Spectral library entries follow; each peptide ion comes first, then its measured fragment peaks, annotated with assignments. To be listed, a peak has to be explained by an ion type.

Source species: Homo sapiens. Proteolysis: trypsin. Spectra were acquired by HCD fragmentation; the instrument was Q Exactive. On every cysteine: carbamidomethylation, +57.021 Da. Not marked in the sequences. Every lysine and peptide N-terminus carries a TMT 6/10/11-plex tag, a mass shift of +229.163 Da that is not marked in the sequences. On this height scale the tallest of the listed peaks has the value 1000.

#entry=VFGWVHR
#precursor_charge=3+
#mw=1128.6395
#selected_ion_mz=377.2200
120.081 = 330 immonium F, 156.592 = 134 y2^2, 157.108 = 67 y1-18, 158.092 = 78 y1-17, 159.092 = 1000 immonium W, 175.119 = 665 y1, 206.127 = 24 y3^2, 230.170 = 601 tag ion,
237.134 = 157 internal VH, 290.653 = 53 y4-17^2, 294.167 = 102 y2-18, 295.151 = 173 y2-17, 301.244 = 414 a1, 312.178 = 626 y2, 329.238 = 756 b1, 411.246 = 534 y3,
448.311 = 97 a2, 476.307 = 443 b2, 505.334 = 62 a3, 533.328 = 833 b3, 597.326 = 59 y4, 654.347 = 82 y5, 691.413 = 265 a4, 719.409 = 69 b4
Match probability: 99%

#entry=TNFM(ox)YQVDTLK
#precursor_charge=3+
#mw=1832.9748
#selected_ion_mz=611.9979
120.081 = 289 immonium F, 136.076 = 656 immonium Y, 230.170 = 902 tag ion, 376.276 = 1000 y1, 445.261 = 248 b2, 489.360 = 396 y2, 564.336 = 113 a3, 590.407 = 174 y3,
592.330 = 412 b3, 675.367 = 165 b4-64, 705.435 = 220 y4, 739.365 = 330 b4, 804.502 = 127 y5
Match probability: 99%

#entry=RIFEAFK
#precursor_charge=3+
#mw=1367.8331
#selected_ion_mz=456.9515
120.081 = 1000 immonium F, 193.639 = 206 b1^2, 230.170 = 606 tag ion, 323.715 = 78 b3^2, 376.276 = 938 y1, 386.273 = 73 b1, 388.237 = 204 b4^2, 423.755 = 83 b5^2,
482.328 = 635 b2-17, 497.291 = 78 b6^2, 523.344 = 668 y2, 594.381 = 393 y3, 629.396 = 375 b3-17, 705.413 = 72 y4-18, 723.425 = 110 y4, 758.440 = 333 b4-17,
775.466 = 164 b4, 829.478 = 179 b5-17, 846.503 = 148 b5, 870.494 = 99 y5
Match probability: 99%

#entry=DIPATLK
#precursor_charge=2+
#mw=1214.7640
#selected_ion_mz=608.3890
169.097 = 31 internal PA, 230.170 = 545 tag ion, 270.145 = 56 internal PAT, 345.197 = 1000 b1, 376.275 = 365 y1, 430.286 = 332 a2, 458.281 = 337 b2, 489.360 = 120 y2,
555.332 = 37 b3, 590.407 = 134 y3, 626.372 = 61 b4, 661.443 = 82 y4, 727.419 = 78 b5, 740.485 = 32 y5-18, 758.497 = 542 y5, 871.581 = 99 y6
Match probability: 99%